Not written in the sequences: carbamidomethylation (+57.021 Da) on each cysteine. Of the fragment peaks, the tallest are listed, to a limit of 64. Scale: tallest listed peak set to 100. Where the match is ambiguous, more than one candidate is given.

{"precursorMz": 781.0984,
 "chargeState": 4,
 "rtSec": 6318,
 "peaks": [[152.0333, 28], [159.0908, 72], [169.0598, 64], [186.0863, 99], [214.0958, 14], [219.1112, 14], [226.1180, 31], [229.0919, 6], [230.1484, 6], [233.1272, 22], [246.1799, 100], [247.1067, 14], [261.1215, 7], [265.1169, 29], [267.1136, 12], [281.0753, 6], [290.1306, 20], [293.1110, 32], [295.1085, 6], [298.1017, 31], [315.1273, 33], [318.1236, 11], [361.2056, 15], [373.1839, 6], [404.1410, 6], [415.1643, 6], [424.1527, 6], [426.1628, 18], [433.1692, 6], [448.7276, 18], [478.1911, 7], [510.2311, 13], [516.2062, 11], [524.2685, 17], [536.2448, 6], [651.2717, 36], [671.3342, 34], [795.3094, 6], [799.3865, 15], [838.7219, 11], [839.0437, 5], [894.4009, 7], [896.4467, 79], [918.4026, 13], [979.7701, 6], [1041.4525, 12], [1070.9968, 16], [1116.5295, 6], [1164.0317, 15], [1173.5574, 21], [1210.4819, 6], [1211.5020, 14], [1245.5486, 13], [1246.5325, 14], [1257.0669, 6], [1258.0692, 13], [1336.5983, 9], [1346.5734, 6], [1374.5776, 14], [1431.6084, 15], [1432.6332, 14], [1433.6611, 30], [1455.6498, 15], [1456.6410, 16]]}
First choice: GQEYMWWNNVETKPYGGYPQFYDVK, carrying a sodium ion in place of a proton (+21.982 Da) at an undetermined site
Reliability: highly likely
Close rivals: none found
Peak annotations: 159.09 Imm-W | 169.06 b2-NH3 | 186.09 b2 | 226.12 int(PQ) | 229.09 int(NN) | 230.15 int(TK) | 233.13 int(PY-CO) | 246.18 y2 | 261.12 int(PY) | 265.12 int(EY-CO) | 267.11 int(YM-CO) | 290.13 int(MW-CO) | 293.11 int(EY) | 295.11 int(YM) | 298.10 b3-NH3 | 315.13 b3 | 318.12 int(MW) | 361.21 y3 | 373.18 int(PQF) | 424.15 int(EYM) | 426.16 int(FYD) | 448.73 y7++ | 478.19 b4 | 524.27 y4 | 536.24 int(YPQF) | 651.27 int(PQFYD) | 671.33 y5 | 795.31 b6 | 799.39 y6 | 896.45 y7 | 1071.00 y18++ | 1116.53 y9 | 1164.03 y19++ | 1173.56 y10 | 1257.07 y20++ | 1336.60 y11 | 1433.66 y12

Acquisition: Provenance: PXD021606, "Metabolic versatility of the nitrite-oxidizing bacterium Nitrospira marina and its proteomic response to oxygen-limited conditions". The origin of the sample is Nitrospira marina Nb-295. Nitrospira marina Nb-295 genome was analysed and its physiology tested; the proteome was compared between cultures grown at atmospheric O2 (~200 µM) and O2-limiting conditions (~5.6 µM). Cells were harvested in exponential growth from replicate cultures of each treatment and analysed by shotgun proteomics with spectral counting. Protease: trypsin. Measurements were performed with Q Exactive as the instrument.